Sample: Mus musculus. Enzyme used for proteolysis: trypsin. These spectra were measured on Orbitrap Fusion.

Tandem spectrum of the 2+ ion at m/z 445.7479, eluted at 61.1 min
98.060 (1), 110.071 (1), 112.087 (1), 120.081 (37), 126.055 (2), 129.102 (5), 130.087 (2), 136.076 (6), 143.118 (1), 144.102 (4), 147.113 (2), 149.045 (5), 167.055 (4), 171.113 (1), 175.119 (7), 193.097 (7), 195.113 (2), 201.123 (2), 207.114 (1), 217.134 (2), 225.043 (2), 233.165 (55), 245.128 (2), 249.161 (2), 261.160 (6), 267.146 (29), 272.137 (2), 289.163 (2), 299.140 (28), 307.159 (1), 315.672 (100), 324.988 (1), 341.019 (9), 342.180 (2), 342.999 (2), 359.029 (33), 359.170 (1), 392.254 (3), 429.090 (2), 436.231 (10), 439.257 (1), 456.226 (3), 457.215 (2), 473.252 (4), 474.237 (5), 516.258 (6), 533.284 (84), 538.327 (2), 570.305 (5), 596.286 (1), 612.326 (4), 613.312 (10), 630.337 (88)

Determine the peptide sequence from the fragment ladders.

Precursor: m/z 445.7479; charge: 2+; neutral mass: 889.481 Da.

y ladder, starting at 19.018 for water plus a proton, read from the C-terminus:
y1 175.119: +156.101 = R
y2 289.163: +114.044 = N
y3 436.231: +147.068 = F
y4 533.284: +97.053 = P
y5 630.337: +97.053 = P
Interval from the last y ion to the full peptide (MH+): 260.15 = tentatively F + L/I, order unknown

Combined: [260.15 Da]PPFNR. These steps give only the mass of each gap.

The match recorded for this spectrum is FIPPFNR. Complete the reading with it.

Gap 260.15 -> FI (260.152)
Whole peptide: calculated 889.481 Da, measured 889.481.

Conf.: 99%
Fragment matches:
112.09	immonium R-NH3
120.08	immonium F
175.12	y1+
195.11	int(PP)
217.13	int(PF-CO)
233.17	a2+
245.13	int(PF)
261.16	b2+
267.15	y4++
272.14	y2-NH3+
289.16	y2+
307.16	y5-NH3++
315.67	y5++
342.18	int(PPF)
359.17	int(PFN)
436.23	y3+
456.23	int(PPFN)
516.26	y4-NH3+
533.28	y4+
613.31	y5-NH3+
630.34	y5+